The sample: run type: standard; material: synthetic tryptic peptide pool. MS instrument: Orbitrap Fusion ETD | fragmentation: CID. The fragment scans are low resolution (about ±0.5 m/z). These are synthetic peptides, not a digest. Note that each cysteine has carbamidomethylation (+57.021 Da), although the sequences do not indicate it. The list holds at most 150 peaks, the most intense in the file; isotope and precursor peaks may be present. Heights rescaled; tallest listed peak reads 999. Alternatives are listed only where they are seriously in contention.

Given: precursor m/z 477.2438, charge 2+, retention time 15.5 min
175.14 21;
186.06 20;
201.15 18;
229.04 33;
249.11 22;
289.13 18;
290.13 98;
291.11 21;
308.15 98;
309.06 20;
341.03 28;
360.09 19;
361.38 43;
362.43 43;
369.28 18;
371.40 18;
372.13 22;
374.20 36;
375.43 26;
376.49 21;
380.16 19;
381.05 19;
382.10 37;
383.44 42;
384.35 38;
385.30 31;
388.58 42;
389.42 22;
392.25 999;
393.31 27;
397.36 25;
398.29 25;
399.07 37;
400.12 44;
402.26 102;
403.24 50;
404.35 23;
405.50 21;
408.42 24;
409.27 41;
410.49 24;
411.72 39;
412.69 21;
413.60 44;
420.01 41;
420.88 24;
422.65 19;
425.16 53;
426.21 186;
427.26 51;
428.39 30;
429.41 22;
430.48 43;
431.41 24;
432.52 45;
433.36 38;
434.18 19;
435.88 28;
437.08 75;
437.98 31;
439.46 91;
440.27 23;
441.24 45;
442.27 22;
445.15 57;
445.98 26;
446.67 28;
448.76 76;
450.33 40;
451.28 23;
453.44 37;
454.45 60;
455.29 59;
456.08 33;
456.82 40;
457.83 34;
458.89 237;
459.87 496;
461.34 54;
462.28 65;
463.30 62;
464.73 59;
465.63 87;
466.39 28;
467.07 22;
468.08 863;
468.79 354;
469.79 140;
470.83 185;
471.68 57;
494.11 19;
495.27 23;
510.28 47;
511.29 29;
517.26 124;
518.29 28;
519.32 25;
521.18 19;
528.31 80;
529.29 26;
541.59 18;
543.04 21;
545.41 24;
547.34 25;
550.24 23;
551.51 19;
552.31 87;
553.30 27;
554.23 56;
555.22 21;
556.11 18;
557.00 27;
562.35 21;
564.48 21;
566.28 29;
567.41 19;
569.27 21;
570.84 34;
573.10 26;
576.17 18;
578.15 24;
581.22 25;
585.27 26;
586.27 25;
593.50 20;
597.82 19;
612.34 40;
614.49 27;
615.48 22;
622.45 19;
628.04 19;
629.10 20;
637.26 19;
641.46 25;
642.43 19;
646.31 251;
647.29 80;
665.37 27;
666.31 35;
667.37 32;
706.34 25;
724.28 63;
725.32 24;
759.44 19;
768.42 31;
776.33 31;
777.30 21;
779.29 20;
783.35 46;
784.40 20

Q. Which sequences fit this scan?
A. GLHEDLNR
Assignment confidence: 99%

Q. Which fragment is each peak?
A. y6++ 392.25; prec-H2O++ 468.08; y5+ 646.31; y4+ 517.26; y3+ 402.26; b3-H2O+ 290.13; b3+ 308.15; b5+ 552.31; y6+ 783.35; y4+ isotope 518.29; b6+ 665.37; b5+ isotope 553.30; y1+ 175.14; y6+ isotope 784.40

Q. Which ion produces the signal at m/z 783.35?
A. m/z 783.35, ion y6+, the last 6 residues (HEDLNR), charge 1+.

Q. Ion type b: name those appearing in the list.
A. b3, b5 and b6.

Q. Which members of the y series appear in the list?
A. y1, y3, y4, y5 and y6.

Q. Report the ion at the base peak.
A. The ion y6++ gives the peak at m/z 392.25; it corresponds to the last 6 residues (HEDLNR), charge 2+.